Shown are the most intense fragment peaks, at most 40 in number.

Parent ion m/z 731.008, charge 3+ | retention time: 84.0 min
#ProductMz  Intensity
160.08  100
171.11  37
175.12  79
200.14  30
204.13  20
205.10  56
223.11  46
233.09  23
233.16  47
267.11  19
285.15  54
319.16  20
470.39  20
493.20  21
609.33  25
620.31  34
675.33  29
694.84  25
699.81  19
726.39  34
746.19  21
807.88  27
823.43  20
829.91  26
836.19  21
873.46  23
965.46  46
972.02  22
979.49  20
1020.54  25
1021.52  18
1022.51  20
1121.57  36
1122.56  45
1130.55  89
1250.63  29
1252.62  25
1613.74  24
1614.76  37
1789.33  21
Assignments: none made
Sequence: none found

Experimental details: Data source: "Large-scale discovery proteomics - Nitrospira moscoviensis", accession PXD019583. The specimen is from Nitrospira moscoviensis. Experimental condition: run type: fraction series; strain: M-1; genome: NZ_CP011801.1; material: cells; medium: NOB mineral salts medium with nitrite; setting: membrane bioreactor, steady state; extract: soluble protein fraction, high pH reversed-phase fractionated; fraction: high pH fraction 8. enzyme=trypsin. Mass spectrometer used: Q Exactive.